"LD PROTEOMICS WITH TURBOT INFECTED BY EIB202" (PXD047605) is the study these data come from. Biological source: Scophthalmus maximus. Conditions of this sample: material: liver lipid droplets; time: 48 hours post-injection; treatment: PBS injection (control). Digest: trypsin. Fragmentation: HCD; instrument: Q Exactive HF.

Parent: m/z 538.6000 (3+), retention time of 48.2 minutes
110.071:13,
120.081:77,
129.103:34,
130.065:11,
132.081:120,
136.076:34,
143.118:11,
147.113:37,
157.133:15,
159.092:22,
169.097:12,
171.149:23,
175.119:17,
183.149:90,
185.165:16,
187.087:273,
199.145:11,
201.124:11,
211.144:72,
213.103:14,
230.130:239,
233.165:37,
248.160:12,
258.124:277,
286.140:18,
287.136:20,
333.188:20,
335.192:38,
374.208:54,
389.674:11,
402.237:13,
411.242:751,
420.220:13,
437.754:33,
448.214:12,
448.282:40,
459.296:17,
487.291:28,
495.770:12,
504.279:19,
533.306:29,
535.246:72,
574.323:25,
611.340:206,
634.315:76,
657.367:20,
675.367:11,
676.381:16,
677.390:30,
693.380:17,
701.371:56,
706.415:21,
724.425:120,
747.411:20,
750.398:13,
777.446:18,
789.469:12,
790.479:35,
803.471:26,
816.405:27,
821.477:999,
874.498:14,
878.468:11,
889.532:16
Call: YSEMITAAIVSDASR
Match probability: 0.90
Other contenders: none close
Molecular formula: C68H112N18O25S
Theoretical neutral mass: 1612.7767 Da
Precursor mass error: +0.9 ppm
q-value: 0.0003
Measured neutral mass: 1612.778 Da
Residues whose order the peaks leave open: Y1-I5, T6-A8, A13-S14
Peak identities: 136.08 [imm Y], 175.12 [y1], 333.19 [y3], 374.21 [y7(2+)], 448.21 [y4], 495.77 [y10(2+)], 535.25 [y5], 634.32 [y6], 747.41 [y7]